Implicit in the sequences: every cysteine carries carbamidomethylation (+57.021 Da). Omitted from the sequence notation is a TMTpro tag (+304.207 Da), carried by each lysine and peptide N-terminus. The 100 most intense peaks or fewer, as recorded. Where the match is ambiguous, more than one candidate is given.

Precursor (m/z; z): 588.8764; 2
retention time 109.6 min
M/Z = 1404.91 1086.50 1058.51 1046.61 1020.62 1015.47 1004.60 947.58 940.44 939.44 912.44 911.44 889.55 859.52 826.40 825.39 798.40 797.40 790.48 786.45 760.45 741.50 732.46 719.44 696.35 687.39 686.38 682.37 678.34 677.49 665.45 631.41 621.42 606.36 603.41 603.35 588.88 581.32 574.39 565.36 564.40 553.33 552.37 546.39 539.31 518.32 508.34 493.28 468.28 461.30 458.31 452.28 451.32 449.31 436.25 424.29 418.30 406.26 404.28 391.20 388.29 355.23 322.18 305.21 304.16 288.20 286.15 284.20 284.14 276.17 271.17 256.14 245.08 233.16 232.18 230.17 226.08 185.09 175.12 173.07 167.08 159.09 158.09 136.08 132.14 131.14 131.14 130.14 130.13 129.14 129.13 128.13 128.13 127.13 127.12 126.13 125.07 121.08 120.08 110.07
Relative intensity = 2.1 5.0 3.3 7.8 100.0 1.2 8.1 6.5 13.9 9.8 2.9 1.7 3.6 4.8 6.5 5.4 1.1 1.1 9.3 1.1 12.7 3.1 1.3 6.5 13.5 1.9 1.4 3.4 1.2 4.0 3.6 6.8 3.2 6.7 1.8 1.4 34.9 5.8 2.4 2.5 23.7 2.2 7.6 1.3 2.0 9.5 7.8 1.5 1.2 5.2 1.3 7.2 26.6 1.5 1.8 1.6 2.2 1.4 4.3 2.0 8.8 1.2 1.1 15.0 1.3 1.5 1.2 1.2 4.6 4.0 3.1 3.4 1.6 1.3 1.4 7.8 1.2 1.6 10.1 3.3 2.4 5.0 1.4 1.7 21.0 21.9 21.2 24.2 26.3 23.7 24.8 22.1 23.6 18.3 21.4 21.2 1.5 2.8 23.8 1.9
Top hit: MGLLAVLR (probable)
PTMs: only the fixed ones | Molecular formula: C47[13C]7H98N12[15N]2O12S | Calculated monoisotopic mass: 1175.7385 Da | Precursor error: -0.2 ppm | Explained intensity: 46% | Source protein: Phosphoacetylglucosamine mutase (Pgm3, Q9CYR6) | Precursor neutral mass: 1175.738 Da | Order not fixed by the main ion series: none
Fragment matches:
126.13 tag reporter
127.12 tag reporter
127.13 tag reporter
128.13 tag reporter
128.13 tag reporter
129.13 tag reporter
129.14 tag reporter
130.13 tag reporter
130.14 tag reporter
131.14 tag reporter
131.14 tag reporter
132.14 tag reporter
158.09 y1-NH3
175.12 y1
271.17 y2-NH3
288.20 y2
305.21 tag ion
436.25 b1
458.31 y4
493.28 b2
588.88 prec²⁺
606.36 b3
719.44 b4
741.50 y7
790.48 b5
889.55 b6
Probably co-isolated: FEDENFILK, 3+, precursor 588.33. Ions: y1 451.32, y2 564.40, b2 581.32, y3 677.49, b3 696.35, b4 825.39, b5 939.44, b6 1086.50

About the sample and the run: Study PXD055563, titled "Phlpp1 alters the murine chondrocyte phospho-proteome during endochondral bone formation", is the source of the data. Sample: Mus musculus. Sample conditions: material: chondrocytes; extract: total protein (unenriched); fraction: 02. Digestion enzyme: trypsin. The mass spectrometer used for acquisition was Orbitrap Fusion Lumos.